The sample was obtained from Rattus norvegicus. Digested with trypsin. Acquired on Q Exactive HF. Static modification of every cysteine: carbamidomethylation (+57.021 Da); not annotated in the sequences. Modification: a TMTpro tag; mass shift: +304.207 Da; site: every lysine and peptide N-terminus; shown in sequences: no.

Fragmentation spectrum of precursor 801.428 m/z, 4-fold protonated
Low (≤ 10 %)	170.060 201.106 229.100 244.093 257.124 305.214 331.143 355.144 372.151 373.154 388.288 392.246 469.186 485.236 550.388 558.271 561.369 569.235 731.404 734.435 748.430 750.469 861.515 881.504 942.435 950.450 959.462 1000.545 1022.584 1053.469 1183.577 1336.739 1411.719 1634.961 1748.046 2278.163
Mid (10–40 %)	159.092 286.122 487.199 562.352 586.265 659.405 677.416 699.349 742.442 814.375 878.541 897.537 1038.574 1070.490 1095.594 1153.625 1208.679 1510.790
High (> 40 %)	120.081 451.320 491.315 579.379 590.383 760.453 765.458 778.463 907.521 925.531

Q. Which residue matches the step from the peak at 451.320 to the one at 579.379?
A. The difference is 128.059, which corresponds to glutamine (Q), residue mass 128.059.

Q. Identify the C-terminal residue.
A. Residue: lysine (K).

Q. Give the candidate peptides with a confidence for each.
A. SVVSTFPMGSNVLDQQLGCLWQK
Match confidence: 99%
Could also be: n/a

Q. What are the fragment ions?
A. 451.32 (y1 +K), 579.38 (y2 +Q), 765.46 (y3 +W), 878.54 (y4 +L), 1038.57 (y5 +C), 1095.59 (y6 +G), 1208.68 (y7 +L), 1336.74 (y8 +Q), 2278.16 (y17), 392.25 (b1 +S), 491.32 (b2 +V), 590.38 (b3 +V), 677.42 (b4 +S), 778.46 (b5 +T), 925.53 (b6 +F), 1022.58 (b7 +P), 1153.63 (b8 +M), 1411.72 (b11 +GSN), 1510.79 (b12 +V), 561.37 (y2-H2O), 562.35 (y2-NH3), 748.43 (y3-NH3), 861.52 (y4-NH3), 659.41 (b4-H2O), 760.45 (b5-H2O), 907.52 (b6-H2O), 750.47 (a5), 897.54 (a6), 201.11 (internal PM-CO), 229.10 (internal PM), 244.09 (internal DQ), 257.12 (internal QQ), 286.12 (internal PMG), 331.14 (internal LGC), 372.15 (internal DQQ), 373.15 (internal PMGS), 485.24 (internal LDQQ), 487.20 (internal PMGSN), 586.27 (internal PMGSNV), 120.08 (imm. F), 159.09 (imm. W), 305.21 (tag ion)

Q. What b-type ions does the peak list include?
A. b1, b2, b3, b4, b5, b6, b7, b8, b11 and b12.